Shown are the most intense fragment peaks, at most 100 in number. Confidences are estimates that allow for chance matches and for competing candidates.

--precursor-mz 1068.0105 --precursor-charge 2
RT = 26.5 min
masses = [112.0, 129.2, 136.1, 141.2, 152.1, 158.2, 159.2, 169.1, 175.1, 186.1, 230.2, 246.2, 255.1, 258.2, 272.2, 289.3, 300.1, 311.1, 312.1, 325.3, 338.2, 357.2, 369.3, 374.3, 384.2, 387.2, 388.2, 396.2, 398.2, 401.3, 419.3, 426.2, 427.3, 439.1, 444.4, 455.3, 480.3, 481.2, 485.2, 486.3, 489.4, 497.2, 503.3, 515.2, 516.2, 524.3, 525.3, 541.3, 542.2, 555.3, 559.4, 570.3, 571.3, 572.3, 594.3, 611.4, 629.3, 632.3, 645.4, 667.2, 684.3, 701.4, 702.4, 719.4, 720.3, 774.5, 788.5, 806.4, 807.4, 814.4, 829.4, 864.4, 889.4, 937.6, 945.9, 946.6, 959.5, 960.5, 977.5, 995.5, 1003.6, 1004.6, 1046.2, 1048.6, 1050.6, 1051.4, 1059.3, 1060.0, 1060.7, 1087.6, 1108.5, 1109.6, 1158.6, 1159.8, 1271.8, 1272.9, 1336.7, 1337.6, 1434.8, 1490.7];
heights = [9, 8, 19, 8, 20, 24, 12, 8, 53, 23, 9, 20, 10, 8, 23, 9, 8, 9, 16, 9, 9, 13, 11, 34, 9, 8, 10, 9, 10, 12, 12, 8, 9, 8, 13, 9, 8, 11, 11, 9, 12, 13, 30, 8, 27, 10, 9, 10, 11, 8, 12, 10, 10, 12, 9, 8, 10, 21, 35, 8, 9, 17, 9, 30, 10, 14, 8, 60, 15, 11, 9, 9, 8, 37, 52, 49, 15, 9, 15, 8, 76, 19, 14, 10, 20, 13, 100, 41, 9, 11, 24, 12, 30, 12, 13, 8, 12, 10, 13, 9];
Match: EDRDANYIAQNAEGVTVNR
Conf.: high, 99%
Close rivals: -
Mods: none
Molecular formula: C87H139N29O34
Precursor mass error: +1.2 ppm
Intensity explained: 39%
Bonds covered: 15 of 18
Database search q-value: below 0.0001
Protein match: Formate dehydrogenase-O major subunit (fdoG, P32176)
Location: 139-157
Organism: Escherichia coli
Peak assignments: {"precursor-H2O++": 1059.3, "y18++": 1003.6, "y1": 175.1, "y17++": 945.9, "y6": 645.4, "y11": 1158.6, "b4": 516.2, "immonium Y": 136.1, "b6": 701.4, "y9": 959.5, "b8": 977.5, "y7": 774.5, "y12": 1271.8, "y13": 1434.8, "y4": 489.4, "a5": 559.4, "y11 M+1": 1159.8, "b3": 401.3, "y10": 1087.6, "b5-NH3": 570.3, "b9": 1048.6, "y3": 388.2, "b13": 1490.7, "b6-NH3": 684.3, "b6 M+1": 702.4, "b3-NH3": 384.2, "y2": 289.3, "b7": 864.4, "y9++": 480.3, "y12 M+1": 1272.9}

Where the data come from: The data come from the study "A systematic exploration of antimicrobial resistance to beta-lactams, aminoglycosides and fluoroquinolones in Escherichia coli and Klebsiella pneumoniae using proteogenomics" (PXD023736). Species sampled: Escherichia coli. Sample conditions: material: cell pellet; medium: Mueller-Hinton II broth; time: overnight culture. Protease: trypsin. Instrument: Orbitrap Fusion Lumos, HCD. Low-resolution MS/MS; allow 0.5 m/z on fragment masses.